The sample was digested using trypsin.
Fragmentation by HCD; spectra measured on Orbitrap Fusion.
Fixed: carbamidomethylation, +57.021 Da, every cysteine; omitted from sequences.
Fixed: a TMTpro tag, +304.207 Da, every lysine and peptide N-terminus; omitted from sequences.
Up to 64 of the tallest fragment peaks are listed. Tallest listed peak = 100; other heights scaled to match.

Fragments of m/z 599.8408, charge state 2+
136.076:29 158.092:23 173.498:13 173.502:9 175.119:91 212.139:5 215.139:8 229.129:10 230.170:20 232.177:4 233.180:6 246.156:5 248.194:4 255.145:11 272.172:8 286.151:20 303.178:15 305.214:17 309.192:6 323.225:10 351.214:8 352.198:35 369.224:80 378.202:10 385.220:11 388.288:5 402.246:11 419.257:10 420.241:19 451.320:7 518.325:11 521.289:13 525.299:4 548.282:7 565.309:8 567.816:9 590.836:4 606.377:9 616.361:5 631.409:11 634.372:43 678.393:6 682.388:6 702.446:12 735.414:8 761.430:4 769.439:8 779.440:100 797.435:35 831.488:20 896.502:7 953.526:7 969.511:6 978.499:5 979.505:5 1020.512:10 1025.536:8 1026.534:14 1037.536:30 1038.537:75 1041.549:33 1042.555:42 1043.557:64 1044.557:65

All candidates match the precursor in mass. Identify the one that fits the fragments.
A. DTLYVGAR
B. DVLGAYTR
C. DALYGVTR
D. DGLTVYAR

A; DTLYVGAR.

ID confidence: secure
Ions assigned: 779.440 y7, 175.119 y1, 634.372 b3, 797.435 b4, 136.076 immonium Y, 158.092 y1-NH3, 286.151 y3-NH3, 420.241 b1, 305.214 whole tag, 303.178 y3, 521.289 b2, 402.246 y4, 385.220 y4-NH3, 378.202 int TLY, 229.129 y2-NH3, 606.377 a3, 215.139 int TL, 769.439 a4, 565.309 y5, 896.502 b5, 548.282 y5-NH3, 953.526 b6, 678.393 y6, 616.361 b3-H2O, 246.156 y2, 761.430 y7-H2O, 590.836 precursor-H2O++